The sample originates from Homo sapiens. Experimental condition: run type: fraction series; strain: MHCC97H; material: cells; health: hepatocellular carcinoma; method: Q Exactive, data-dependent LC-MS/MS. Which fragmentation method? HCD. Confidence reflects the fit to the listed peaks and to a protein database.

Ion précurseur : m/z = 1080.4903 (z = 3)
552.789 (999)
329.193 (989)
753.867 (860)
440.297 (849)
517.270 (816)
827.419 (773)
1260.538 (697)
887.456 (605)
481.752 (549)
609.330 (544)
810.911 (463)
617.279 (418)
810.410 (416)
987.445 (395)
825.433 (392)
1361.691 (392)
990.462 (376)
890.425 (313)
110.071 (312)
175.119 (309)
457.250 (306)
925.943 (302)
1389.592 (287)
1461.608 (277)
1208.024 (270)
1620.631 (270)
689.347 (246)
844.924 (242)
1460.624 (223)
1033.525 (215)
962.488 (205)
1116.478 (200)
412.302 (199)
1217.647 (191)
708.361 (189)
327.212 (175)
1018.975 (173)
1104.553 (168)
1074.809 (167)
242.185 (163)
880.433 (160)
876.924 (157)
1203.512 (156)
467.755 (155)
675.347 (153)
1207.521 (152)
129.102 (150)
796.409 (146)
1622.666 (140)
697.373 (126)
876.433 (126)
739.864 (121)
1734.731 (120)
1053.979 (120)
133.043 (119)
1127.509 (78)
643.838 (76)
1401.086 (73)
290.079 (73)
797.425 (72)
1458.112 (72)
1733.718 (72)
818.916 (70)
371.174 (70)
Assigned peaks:
- 110.071: imm(H)
- 133.043: imm(C(cam))
- 175.119: y1
- 290.079: internal C(cam)E
- 327.212: b3
- 329.193: y3
- 371.174: internal LPC(cam)
- 412.302: a4
- 440.297: b4
- 457.250: y4
- 481.752: b8^2
- 517.270: b9^2
- 552.789: b10^2
- 609.330: b11^2
- 617.279: y5
- 689.347: b12^2
- 697.373: b6
- 753.867: b13^2
- 810.410: b14^2
- 810.911: b14^2+i
- 825.433: b7
- 827.419: y7
- 890.425: b15^2
- 925.943: b16^2
- 962.488: b8
- 987.445: y8
- 990.462: b17^2
- 1018.975: b18^2
- 1033.525: b9
- 1053.979: b19-NH3^2
- 1074.809: prec-NH3^3
- 1116.478: y9
- 1203.512: y10
- 1208.024: y21^2
- 1217.647: b11
- 1260.538: y11
- 1389.592: y12
- 1460.624: y13
- 1620.631: y14
- 1733.718: y15
- 1734.731: y15+i
ID: RAVLPC(cam)QHAALC(cam)ELC(cam)AEGSEC(cam)PIC(cam)QPGR [0.99]
PTMs: carbamidomethylation on C6, carbamidomethylation on C12, carbamidomethylation on C15, carbamidomethylation on C21 and carbamidomethylation on C24
Elemental formula: C131H215N43O43S5
Error: -2.2 ppm
Share of listed intensity explained: 79%
Taxon: Homo sapiens
Observed mass: 3238.449 Da